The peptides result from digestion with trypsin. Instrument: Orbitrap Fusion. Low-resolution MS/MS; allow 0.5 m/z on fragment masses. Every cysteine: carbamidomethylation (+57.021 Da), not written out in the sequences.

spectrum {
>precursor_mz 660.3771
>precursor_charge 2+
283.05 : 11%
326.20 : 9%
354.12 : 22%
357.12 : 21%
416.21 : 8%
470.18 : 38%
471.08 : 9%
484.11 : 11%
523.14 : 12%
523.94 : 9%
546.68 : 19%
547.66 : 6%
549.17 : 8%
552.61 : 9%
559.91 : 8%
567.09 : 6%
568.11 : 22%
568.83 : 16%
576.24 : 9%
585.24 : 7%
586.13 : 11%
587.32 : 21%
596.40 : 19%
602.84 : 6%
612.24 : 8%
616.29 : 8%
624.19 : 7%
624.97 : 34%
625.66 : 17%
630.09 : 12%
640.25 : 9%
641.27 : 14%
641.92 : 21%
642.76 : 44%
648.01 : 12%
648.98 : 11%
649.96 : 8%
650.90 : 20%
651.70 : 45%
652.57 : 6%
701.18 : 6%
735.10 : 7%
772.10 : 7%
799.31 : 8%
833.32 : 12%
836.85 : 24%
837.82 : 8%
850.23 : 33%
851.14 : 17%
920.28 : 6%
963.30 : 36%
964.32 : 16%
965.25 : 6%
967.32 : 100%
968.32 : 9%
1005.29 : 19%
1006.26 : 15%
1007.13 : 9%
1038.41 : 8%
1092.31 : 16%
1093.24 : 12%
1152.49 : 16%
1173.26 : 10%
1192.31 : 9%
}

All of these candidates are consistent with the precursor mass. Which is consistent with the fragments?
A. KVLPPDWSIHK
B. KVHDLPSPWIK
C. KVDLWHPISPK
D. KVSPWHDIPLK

(D)
For the b and y ions, the match counts are 8 for A, 6 for B, 6 for C and 12 for D.

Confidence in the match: 0.99
Peak identities: 357.12 [y3], 470.18 [y4], 471.08 [y4 13C], 546.68 [y9^2+], 567.09 [y5-H2O], 585.24 [y5], 587.32 [b10^2+ or y10-H2O^2+], 596.40 [y10^2+], 735.10 [b6], 833.32 [b7-NH3], 850.23 [b7], 851.14 [b7 13C], 963.30 [b8], 964.32 [b8 13C], 1005.29 [y8], 1006.26 [y8 13C], 1092.31 [y9], 1093.24 [y9 13C]